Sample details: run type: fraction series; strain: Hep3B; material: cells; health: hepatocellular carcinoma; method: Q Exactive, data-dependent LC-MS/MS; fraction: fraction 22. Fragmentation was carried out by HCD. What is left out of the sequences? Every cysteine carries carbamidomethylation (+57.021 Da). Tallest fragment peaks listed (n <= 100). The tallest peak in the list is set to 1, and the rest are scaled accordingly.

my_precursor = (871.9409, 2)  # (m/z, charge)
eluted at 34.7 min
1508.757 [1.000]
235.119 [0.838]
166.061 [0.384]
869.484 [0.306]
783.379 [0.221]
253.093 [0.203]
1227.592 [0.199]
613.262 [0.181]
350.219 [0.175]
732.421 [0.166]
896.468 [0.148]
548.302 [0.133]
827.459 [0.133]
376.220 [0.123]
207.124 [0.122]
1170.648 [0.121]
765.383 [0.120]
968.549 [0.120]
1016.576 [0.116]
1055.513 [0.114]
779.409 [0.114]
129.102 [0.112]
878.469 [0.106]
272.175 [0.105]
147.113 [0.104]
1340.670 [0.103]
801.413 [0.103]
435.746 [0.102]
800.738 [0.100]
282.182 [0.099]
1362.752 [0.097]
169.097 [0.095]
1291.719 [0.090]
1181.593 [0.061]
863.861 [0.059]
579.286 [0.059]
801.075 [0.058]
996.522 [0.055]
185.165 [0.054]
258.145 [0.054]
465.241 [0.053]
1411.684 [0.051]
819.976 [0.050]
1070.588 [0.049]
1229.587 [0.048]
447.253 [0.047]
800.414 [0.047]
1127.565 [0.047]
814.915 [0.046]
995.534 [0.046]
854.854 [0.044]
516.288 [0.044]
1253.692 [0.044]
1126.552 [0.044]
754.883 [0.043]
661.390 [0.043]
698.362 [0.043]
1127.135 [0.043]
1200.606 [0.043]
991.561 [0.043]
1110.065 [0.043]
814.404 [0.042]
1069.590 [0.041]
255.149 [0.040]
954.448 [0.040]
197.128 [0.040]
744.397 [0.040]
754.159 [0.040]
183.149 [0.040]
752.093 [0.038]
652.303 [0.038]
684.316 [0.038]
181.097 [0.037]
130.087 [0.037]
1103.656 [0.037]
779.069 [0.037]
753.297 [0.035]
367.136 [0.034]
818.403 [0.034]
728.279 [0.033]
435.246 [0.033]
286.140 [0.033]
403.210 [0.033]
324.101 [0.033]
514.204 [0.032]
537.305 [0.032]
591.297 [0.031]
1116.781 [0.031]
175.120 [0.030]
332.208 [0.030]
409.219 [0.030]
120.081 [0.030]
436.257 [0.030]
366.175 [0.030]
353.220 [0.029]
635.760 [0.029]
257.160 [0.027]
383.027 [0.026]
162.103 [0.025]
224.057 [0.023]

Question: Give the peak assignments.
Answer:
m/z 175.120: y1 +R
m/z 613.262: y4 +FMC
m/z 728.279: y5 +D
m/z 954.448: y7 +LL
m/z 1055.513: y8 +T
m/z 1126.552: y9 +A
m/z 1227.592: y10 +T
m/z 1340.670: y11 +I
m/z 1411.684: y12 +A
m/z 1508.757: y13 +P
m/z 754.883: y13(2+)
m/z 235.119: b2 +PH
m/z 403.210: b4 +PA
m/z 516.288: b5 +I
m/z 814.404: y14-H2O(2+)
m/z 814.915: y14-NH3(2+)
m/z 207.124: a2
m/z 282.182: int PAI
m/z 120.081: immonium F
m/z 1127.565: y9 13C

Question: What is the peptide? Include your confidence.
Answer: PHPAITATLLDFMCR (0.99)

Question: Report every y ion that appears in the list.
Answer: y1, y4, y5, y7, y8, y9, y10, y11, y12 and y13.

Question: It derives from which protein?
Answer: Integrator complex subunit 3 (INTS3, Q68E01), residues 426 to 440.

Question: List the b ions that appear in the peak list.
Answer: b2, b4 and b5.

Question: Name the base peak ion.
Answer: m/z 1508.757 is assigned as y13, that is, the last 13 residues (PAITATLLDFMCR), charge 1+.